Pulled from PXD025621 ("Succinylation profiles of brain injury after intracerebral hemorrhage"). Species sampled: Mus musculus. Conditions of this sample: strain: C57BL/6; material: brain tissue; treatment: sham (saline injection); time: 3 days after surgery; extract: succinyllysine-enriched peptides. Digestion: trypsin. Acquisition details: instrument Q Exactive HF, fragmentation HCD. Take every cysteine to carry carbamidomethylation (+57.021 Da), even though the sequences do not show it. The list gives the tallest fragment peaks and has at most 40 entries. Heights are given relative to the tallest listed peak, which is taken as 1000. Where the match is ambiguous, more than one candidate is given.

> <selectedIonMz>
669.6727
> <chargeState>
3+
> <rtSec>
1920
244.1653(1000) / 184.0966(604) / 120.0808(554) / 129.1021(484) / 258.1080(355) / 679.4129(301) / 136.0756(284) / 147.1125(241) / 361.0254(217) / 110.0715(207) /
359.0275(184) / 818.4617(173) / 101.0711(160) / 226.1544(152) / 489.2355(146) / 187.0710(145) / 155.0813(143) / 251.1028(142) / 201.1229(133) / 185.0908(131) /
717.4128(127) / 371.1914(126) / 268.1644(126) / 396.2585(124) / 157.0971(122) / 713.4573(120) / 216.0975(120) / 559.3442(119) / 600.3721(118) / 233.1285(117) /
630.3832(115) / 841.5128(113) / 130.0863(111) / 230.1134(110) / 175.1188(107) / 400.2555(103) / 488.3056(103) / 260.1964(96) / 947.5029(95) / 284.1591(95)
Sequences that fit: {"ADALQAGASQFETSAAK(succ)LK": "firm"}
PTMs: succinylation on K17 | Molecular formula: C86H139N23O32 | Theoretical neutral mass: 2005.9956 Da | Precursor error: +0.3 ppm | Residues whose order the peaks leave open: A1-D2, Q5-F11
Ions assigned:
mz,ion
101.0711,immonium Q
120.0808,immonium F
129.1021,y1-H2O
130.0863,y1-NH3
147.1125,y1
187.0710,b2
216.0975,internal GAS
230.1134,a3
258.1080,b3
260.1964,y2
371.1914,b4
488.3056,y3
559.3442,y4
630.3832,y5
717.4128,y6
818.4617,y7
947.5029,y8